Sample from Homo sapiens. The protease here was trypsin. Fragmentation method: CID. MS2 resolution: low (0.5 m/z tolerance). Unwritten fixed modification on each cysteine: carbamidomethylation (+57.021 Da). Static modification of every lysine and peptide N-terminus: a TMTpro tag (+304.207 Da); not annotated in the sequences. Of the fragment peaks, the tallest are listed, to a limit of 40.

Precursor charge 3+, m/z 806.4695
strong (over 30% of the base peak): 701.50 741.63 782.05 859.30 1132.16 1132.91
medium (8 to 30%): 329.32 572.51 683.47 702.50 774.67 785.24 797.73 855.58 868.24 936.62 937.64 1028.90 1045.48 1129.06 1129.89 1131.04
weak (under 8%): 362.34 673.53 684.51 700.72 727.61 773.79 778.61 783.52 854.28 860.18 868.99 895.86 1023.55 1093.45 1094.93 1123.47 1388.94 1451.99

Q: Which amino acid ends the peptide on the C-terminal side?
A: Arginine (R)

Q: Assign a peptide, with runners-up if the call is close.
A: GPLEPGPPKPGVPQEPGR
ID confidence: near certain
Close rivals: none in contention

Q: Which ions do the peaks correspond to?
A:
ion	m/z
y3	329.32
b1	362.34
b3	572.51
a4	673.53
y6	683.47
y6 13C	684.51
b4	701.50
b4 13C	702.50
b9^2	741.63
y12^2	782.05
b6	855.58
y14^2	859.30
b12^2	868.24
y9	936.62
y9 13C	937.64
y17^2	1028.90
b15^2	1045.48

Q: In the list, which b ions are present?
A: b1, b3, b4, b6, b9, b12 and b15.

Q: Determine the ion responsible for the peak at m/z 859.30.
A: m/z 859.30 corresponds to y14^2, i.e. the last 14 residues (PGPPKPGVPQEPGR), charge 2+.

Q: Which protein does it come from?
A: RanBP-type and C3HC4-type zinc finger-containing protein 1 (RBCK1, Q9BYM8), residues 166 to 183.